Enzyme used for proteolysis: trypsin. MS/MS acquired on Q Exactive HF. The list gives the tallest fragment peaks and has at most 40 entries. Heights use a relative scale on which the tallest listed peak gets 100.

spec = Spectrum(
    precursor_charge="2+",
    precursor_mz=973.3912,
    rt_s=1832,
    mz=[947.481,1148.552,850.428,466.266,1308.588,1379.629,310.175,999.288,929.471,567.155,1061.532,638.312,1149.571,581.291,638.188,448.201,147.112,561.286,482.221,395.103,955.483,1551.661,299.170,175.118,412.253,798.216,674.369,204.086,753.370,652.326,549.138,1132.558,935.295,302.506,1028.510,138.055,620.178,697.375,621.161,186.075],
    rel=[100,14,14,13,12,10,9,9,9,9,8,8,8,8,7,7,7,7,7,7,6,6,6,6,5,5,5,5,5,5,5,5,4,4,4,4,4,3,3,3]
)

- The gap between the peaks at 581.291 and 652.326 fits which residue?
  Gap of 71.035 observed, consistent with residue mass 71.037 for alanine (A).

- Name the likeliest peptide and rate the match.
  C[+57.0215]SM[+15.9949]GDAC[+57.0215]SNPPTADGVYK (0.99)

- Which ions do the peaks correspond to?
  147.112 y1, 310.175 y2, 466.266 y4, 581.291 y5, 652.326 y6, 753.370 y7, 850.428 y8, 947.481 y9, 1061.532 y10, 1148.552 y11, 1308.588 y12, 1379.629 y13, 1551.661 y15, 395.103 b3, 567.155 b5, 638.188 b6, 798.216 b7, 999.288 b9, 929.471 y9-H2O, 549.138 b5-H2O, 620.178 b6-H2O, 935.295 b9-CH4SO, 482.221 PPTAD internal